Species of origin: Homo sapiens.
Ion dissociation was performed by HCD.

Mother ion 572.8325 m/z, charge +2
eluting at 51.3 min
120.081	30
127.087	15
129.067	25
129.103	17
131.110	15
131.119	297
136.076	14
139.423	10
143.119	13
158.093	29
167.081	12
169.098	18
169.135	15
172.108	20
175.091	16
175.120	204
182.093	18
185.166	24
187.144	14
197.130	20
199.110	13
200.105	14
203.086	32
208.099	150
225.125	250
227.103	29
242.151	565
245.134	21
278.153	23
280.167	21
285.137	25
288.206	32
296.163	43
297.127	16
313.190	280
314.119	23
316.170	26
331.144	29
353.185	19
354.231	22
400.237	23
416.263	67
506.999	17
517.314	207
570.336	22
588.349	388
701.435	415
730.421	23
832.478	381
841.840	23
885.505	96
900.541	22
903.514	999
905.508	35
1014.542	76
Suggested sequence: LQAMLATQLR
Probability: 0.99
Modifications: none
Chemical formula: C49H89N15O14S
Calculated monoisotopic mass: 1143.6434 Da
Protein: Glypican-1 (GPC1, P35052)
Measured neutral mass: 1143.650 Da
Stretches of unproven order: L1-Q2
Assignments: y1-NH3 = 158.093, internal QA-CO = 172.108, internal AM-CO = 175.091, y1 = 175.120, internal QA = 200.105, internal AM = 203.086, b2-NH3 = 225.125, b2 = 242.151, internal ML = 245.134, y2 = 288.206, b3-NH3 = 296.163, b3 = 313.190, internal AML = 316.170, internal QAM = 331.144, y3 = 416.263, y4 = 517.314, y5-H2O = 570.336, y5 = 588.349, y6 = 701.435, y7 = 832.478, y8-H2O = 885.505, y8 = 903.514, y9-NH3 = 1014.542